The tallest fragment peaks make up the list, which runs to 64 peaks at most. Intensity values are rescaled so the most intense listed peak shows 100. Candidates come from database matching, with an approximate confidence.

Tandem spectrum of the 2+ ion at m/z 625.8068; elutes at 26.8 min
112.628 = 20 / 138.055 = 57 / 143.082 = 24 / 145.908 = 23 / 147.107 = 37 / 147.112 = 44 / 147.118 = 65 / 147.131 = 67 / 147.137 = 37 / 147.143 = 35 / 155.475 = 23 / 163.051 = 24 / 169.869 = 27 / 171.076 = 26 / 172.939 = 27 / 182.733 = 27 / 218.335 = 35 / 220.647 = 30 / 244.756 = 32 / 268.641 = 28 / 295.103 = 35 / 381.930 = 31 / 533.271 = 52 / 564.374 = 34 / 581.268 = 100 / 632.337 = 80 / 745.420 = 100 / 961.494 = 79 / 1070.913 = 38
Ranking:
* AAM[Oxidation]SEIVSANNK - 99%
Chemical formula: C50H87N15O20S
Error: +1.4 ppm
Explained intensity: 31%
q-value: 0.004
From protein: Peptidoglycan hydrolase PcsB (pcsB, A0A0H2US70)
Position in protein: 138-149
Taxon: Streptococcus pneumoniae
Termini: one end was not made by the enzyme
Fragment annotation:
112.628 = 20 = ? / 138.055 = 57 = ? / 143.082 = 24 = b2 / 145.908 = 23 = ? / 147.107 = 37 = ? / 147.112 = 44 = y1 / 147.118 = 65 = ? / 147.131 = 67 = ? / 147.137 = 37 = ? / 147.143 = 35 = ? / 155.475 = 23 = ? / 163.051 = 24 = ? / 169.869 = 27 = ? / 171.076 = 26 = ? / 172.939 = 27 = ? / 182.733 = 27 = ? / 218.335 = 35 = ? / 220.647 = 30 = ? / 244.756 = 32 = ? / 268.641 = 28 = ? / 295.103 = 35 = ? / 381.930 = 31 = ? / 533.271 = 52 = y5 / 564.374 = 34 = ? / 581.268 = 100 = ? / 632.337 = 80 = y6 / 745.420 = 100 = y7 / 961.494 = 79 = y9 / 1070.913 = 38 = ?

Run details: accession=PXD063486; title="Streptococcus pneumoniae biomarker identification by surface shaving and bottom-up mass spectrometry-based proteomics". The sample comes from Streptococcus pneumoniae. Surface proteomics of 11 genetically diverse clinical Streptococcus pneumoniae strains, selected by pan-genome analysis, to find species-specific protein and peptide biomarkers for diagnostics and treatment targets. Each strain was surface-shaved with trypsin in three biological replicates and analysed by label-free LC-MS/MS. The sample: strain: CCUG 17113; material: intact cells (surface-shaved peptides); medium: Columbia agar with 5% horse blood; time: 18 h (stationary phase); extract: trypsin surface shaving; method: Orbitrap Fusion Lumos, DDA. Enzyme used for proteolysis: trypsin.